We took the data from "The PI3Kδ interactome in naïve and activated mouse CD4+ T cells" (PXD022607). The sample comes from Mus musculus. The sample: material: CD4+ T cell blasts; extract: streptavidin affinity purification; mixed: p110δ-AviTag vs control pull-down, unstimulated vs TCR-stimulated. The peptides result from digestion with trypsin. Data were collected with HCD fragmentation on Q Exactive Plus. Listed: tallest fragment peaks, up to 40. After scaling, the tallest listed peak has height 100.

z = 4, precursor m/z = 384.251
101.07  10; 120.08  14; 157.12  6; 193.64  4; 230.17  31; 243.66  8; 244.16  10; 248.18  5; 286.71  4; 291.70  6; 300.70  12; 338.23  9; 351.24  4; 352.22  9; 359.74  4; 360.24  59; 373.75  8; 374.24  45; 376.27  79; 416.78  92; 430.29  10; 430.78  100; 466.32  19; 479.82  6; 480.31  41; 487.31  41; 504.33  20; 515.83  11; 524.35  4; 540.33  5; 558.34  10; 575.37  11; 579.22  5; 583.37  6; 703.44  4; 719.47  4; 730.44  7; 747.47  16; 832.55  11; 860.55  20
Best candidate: (tmt)-RLTFLVAQK(tmt) (99%)
PTMs: a TMT 6/10/11-plex tag on the N-terminus and a TMT 6/10/11-plex tag on K9
Calculated mass: 1532.9808 Da
Intensity explained: 66%
Cleavages seen: 7 of 8
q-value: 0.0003
Taxon: Mus musculus
Observed mass: 1532.975 Da
Fragment annotation: immonium Q at 101.07, immonium F at 120.08, b1++ at 193.64, tag ion at 230.17, y2-NH3++ at 244.16, b3-H2O++ at 291.70, b3++ at 300.70, b4++ at 374.24, y1 at 376.27, b5++ at 430.78, b6++ at 480.31, y2-NH3 at 487.31, y2 at 504.33, b7++ at 515.83, y3-NH3 at 558.34, y3 at 575.37, b3-NH3 at 583.37, a4 at 719.47, b4-NH3 at 730.44, b4 at 747.47, a5 at 832.55, b5 at 860.55